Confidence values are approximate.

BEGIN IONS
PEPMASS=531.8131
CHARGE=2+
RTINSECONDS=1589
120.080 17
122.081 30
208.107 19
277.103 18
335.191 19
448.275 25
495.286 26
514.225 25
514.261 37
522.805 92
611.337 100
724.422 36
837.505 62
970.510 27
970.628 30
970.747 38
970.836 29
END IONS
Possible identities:
- QPLLYLSTK, firm, 99%
Modified residues: none
Chemical formula: C50H83N11O14
Theoretical neutral mass: 1061.6121 Da
Mass error: -0.4 ppm
Intensity explained: 56%
Protein match: Uncharacterized protein (SS50377_16250, V6LHC4)
Protein positions: 222-230
Protein's organism: Spironucleus salmonicida
Measured neutral mass: 1061.612 Da
Residues whose order the peaks leave open: Q1-P2, S7-K9
Assignments: 208.107 (b_2-H2O), 335.191 (y_3), 448.275 (y_4), 522.805 (precursor-H2O²⁺), 611.337 (y_5), 724.422 (y_6), 837.505 (y_7)

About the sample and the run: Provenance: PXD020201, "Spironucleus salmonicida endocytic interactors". The sample is from Spironucleus salmonicida. Sample details: extract: native anti-HA co-immunoprecipitation eluate. Digestion protease: trypsin. Instrument = Orbitrap Fusion Lumos.